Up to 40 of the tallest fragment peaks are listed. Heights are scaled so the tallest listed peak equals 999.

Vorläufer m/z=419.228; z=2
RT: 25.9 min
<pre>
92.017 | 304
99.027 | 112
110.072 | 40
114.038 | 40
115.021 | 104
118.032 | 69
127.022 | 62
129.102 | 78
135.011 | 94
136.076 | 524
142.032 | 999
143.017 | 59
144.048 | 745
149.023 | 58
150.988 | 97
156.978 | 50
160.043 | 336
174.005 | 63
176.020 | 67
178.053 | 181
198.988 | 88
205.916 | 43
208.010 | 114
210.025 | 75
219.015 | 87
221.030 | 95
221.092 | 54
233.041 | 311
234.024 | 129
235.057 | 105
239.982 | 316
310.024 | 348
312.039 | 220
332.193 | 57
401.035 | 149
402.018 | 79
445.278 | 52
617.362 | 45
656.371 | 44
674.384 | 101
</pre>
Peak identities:
332.193  y3 +GQK
445.278  y4 +L
617.362  y6 +TA
674.384  y7 +G
221.092  b2 +YG
129.102  y1-H2O
656.371  y7-H2O
136.076  imm. Y
What it could be: {"YGTALGQK": 0.90}
Mods: none | Protein: 3-ketoacyl-CoA thiolase, mitochondrial (LOC112452516, A0A6J1PH02) | Stretches of unproven order: T3-A4, G6-K8

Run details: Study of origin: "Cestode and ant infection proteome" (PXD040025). The specimen is from Temnothorax nylanderi. The digesting enzyme was trypsin. Acquisition details: instrument Q Exactive HF, fragmentation HCD.